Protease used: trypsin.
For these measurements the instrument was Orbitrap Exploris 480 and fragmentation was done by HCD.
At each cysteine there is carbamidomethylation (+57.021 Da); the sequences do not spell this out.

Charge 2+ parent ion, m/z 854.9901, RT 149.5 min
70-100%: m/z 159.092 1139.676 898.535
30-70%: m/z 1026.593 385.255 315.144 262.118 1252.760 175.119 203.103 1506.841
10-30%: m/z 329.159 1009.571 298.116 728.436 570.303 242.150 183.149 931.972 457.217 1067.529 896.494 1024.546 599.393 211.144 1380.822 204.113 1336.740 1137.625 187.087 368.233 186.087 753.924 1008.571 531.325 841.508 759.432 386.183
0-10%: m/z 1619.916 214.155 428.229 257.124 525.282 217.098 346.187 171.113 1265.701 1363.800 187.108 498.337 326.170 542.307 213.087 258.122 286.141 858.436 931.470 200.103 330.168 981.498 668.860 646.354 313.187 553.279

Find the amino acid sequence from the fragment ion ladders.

Taking the precursor at m/z 854.9901 with its charge of 2+, we get a neutral mass of 1707.966 Da.

y ions, from the C-terminus, starting at water plus a proton (19.018):
y1 175.119: +156.101 = R
y3 385.255: +210.136 = tentatively L/I + P, order unknown
y4 498.337: +113.082 = L/I
y5 599.393: +101.056 = T
y6 728.436: +129.043 = E
y7 841.508: +113.072 = L/I
y8 898.535: +57.027 = G
y9 1026.593: +128.058 = Q
y10 1139.676: +113.083 = L/I
y11 1252.760: +113.084 = L/I
y12 1380.822: +128.062 = Q
What remains between the final y ion and the whole peptide (MH+)? 328.15 = a gap, not read here

b ladder (N-terminus first), start = proton (1.007):
b? 329.159: +328.152 = a gap, not read here
b? 457.217: +128.058 = Q
b? 570.303: +113.086 = L/I

Together the steps give (328.152 Da)QLLQGLETL(210.136 Da)R, with each open stretch written as its mass. Leu and Ile weigh the same, so both are written L.

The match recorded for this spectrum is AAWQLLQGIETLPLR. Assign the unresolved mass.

AAW accounts for the 328.152 gap (calc. 328.154).
PL accounts for the 210.136 gap (calc. 210.137).
Calculated mass 1707.967 Da; observed 1707.966 Da.

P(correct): 0.99
Ions assigned: {"159.09": "Imm-W", "1139.68": "y10", "898.54": "y8", "1026.59": "y9", "385.26": "y3", "315.14": "internal-WQ", "1252.76": "y11", "175.12": "y1", "329.16": "b3", "1009.57": "y9-NH3", "728.44": "y6", "570.30": "b5", "242.15": "internal-QL", "183.15": "internal-LP-CO", "457.22": "b4", "599.39": "y5", "211.14": "internal-LP", "1380.82": "y12", "368.23": "y3-NH3", "186.09": "internal-QG", "1008.57": "y9-H2O", "841.51": "y7", "386.18": "internal-AWQ", "1619.92": "y14-H2O", "214.16": "internal-QL-CO", "428.23": "internal-WQL", "171.11": "internal-GI", "1363.80": "y12-NH3", "498.34": "y4", "542.31": "a5", "258.12": "internal-AW", "553.28": "b5-NH3"}